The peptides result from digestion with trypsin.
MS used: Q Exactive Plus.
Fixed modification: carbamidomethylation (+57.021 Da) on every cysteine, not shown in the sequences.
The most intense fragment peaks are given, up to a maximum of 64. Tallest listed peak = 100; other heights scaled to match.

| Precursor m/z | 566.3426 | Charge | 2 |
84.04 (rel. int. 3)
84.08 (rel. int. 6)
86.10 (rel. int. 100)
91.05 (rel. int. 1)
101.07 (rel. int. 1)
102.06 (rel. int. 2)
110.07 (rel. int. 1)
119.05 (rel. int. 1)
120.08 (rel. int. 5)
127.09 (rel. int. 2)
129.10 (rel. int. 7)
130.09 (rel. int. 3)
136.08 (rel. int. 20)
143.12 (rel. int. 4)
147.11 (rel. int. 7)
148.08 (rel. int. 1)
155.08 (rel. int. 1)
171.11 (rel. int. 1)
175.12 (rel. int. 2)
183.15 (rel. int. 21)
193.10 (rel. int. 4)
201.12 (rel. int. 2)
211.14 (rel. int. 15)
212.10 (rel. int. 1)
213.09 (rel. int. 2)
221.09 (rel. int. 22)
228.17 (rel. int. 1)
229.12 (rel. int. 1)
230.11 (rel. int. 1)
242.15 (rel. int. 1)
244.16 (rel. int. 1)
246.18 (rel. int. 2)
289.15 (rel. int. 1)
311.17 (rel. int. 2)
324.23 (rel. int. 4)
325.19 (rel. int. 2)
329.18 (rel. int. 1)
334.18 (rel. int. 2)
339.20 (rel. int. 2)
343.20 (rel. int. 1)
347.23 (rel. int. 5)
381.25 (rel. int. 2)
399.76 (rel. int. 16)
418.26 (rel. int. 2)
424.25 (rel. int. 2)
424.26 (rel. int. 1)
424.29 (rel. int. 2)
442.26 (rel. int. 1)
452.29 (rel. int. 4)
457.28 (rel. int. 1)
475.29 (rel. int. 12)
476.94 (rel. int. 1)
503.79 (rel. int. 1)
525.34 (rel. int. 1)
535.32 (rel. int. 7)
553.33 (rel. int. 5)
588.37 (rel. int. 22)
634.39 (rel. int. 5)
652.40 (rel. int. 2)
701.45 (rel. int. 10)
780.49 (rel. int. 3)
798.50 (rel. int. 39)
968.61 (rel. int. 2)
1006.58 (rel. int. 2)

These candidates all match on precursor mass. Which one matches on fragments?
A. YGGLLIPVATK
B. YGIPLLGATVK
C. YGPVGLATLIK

B - YGIPLLGATVK.

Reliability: near certain
Fragment assignments: 147.11 y1; 246.18 y2; 347.23 y3; 418.26 y4; 475.29 y5; 588.37 y6; 701.45 y7; 798.50 y8; 399.76 y8++; 968.61 y10; 221.09 b2; 334.18 b3; 129.10 y1-H2O; 130.09 y1-NH3; 228.17 y2-H2O; 457.28 y5-H2O; 780.49 y8-H2O; 193.10 a2; 143.12 internal GI-CO; 171.11 internal GI; 183.15 internal IP-CO; 201.12 internal TV; 211.14 internal IP; 212.10 internal GAT-H2O; 230.11 internal GAT; 242.15 internal LGA; 324.23 internal IPL; 329.18 internal GATV; 343.20 internal LGAT; 381.25 internal GIPL; 452.29 internal PLLGA; 553.33 internal PLLGAT; 84.08 immonium K-NH3; 86.10 immonium L/I; 136.08 immonium Y